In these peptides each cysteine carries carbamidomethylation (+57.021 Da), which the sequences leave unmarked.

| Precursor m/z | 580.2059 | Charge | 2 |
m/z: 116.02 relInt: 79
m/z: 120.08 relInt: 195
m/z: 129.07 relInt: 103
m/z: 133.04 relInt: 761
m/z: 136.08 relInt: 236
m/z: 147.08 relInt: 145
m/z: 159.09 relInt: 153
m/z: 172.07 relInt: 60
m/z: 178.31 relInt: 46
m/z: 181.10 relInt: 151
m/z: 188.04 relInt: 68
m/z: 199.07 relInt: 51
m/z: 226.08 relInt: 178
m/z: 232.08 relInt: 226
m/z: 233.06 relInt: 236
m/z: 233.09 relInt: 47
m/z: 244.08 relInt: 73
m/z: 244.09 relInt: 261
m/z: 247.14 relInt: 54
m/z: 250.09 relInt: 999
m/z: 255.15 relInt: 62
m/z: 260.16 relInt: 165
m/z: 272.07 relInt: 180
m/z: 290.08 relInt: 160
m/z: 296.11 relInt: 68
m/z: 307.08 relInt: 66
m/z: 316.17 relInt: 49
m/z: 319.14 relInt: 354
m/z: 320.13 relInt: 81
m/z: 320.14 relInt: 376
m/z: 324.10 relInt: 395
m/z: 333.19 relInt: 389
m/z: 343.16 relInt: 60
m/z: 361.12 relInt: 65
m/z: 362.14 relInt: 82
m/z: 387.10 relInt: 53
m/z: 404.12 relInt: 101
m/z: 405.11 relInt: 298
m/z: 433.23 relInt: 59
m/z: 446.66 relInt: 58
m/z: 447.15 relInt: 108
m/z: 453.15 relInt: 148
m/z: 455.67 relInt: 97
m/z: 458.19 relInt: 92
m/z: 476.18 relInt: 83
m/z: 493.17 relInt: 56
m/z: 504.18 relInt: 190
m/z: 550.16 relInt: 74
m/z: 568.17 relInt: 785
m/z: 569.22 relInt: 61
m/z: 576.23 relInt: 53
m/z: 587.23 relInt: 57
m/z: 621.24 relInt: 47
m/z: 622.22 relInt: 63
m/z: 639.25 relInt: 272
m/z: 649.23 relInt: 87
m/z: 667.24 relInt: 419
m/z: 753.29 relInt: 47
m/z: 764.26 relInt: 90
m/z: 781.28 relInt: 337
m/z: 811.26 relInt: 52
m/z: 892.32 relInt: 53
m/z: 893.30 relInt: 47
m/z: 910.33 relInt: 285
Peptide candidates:
1. YCEDVNECA (prob. 99%)
Molecular formula: C45H66N12O20S2
Monoisotopic mass: 1158.3958 Da
Mass error: +1.3 ppm
Explained intensity: 58%
Backbone bonds with an ion: 6 of 8
Precursor neutral mass: 1158.397 Da
Order not shown by the fragments: Y1-C2, C8-A9
Assigned peaks: 250.09 is y2, 493.17 is y4, 324.10 is b2, 453.15 is b3, 568.17 is b4, 667.24 is b5, 781.28 is b6, 910.33 is b7, 232.08 is y2-H2O, 361.12 is y3-H2O, 550.16 is b4-H2O, 649.23 is b5-H2O, 764.26 is b6-NH3, 892.32 is b7-H2O, 893.30 is b7-NH3, 296.11 is a2, 639.25 is a5, 753.29 is a6, 343.16 is VNE internal, 387.10 is CED-H2O internal, 404.12 is NEC internal, 405.11 is CED internal, 458.19 is EDVN internal, 504.18 is CEDV internal, 133.04 is immonium C(cam), 136.08 is immonium Y

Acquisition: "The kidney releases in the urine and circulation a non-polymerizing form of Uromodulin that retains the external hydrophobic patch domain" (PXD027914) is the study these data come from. Taxonomy: Homo sapiens. Experimental condition: method: Orbitrap Fusion Lumos, trypsin digest, EThcD. The proteins underwent trypsin digestion. Fragmentation mode: HCD.